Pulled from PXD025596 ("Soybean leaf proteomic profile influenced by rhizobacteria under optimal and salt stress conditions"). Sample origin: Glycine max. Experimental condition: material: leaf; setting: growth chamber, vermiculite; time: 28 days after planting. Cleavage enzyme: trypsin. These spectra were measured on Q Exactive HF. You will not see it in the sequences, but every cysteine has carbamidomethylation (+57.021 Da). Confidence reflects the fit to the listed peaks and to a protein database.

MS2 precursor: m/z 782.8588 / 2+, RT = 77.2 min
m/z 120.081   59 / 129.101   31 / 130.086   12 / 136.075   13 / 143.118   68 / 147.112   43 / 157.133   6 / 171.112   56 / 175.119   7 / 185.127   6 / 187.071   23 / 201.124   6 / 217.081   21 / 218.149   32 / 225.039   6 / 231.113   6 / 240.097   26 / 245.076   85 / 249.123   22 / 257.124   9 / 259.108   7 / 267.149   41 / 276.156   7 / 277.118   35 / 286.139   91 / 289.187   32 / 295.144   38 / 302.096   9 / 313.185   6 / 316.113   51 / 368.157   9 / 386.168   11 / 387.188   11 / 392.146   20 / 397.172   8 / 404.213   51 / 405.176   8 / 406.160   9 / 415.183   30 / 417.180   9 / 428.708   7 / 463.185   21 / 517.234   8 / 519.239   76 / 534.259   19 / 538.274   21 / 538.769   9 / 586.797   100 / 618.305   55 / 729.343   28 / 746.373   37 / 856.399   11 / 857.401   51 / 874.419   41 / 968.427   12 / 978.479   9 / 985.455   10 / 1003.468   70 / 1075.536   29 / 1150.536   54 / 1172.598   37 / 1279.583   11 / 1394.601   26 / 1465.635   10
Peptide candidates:
* VADEFEQQVDDAAK, probability 99%
Modified residues: none | Mass error: -1.4 ppm | Bond coverage: 13 of 13 | Source protein: Alanine--tRNA ligase (LOC100788271, A0A368UK73) | Taxon: Glycine max | Neutral mass: 1563.703 Da | Order not shown by the fragments: none
Identified fragments: 286.139 is b3; 245.076 is internal-DE; 519.239 is y5; 1003.468 is y9; 143.118 is a2; 120.081 is immonium F; 171.112 is b2; 618.305 is y6; 1150.536 is y10; 316.113 is internal-ADE; 404.213 is y4; 857.401 is y8-NH3; 147.112 is y1; 874.419 is y8; 746.373 is y7; 277.118 is internal-EF; 289.187 is y3; 218.149 is y2; 129.101 is y1-H2O; 415.183 is b4; 729.343 is y7-NH3; 1394.601 is y12; 187.071 is internal-AD; 249.123 is internal-EF-CO; 217.081 is internal-DE-CO; 392.146 is internal-DEF; 130.086 is y1-NH3; 1279.583 is y11; 386.168 is internal-EQQ; 387.188 is y4-NH3; 985.455 is y9-H2O; 1465.635 is y13; 257.124 is internal-QQ; 406.160 is internal-EFE; 302.096 is internal-DDA; 368.157 is internal-EQQ-H2O; 397.172 is b4-H2O; 405.176 is internal-FEQ; 259.108 is internal-EF-H2O; 428.708 is y8-H2O++; 201.124 is y2-NH3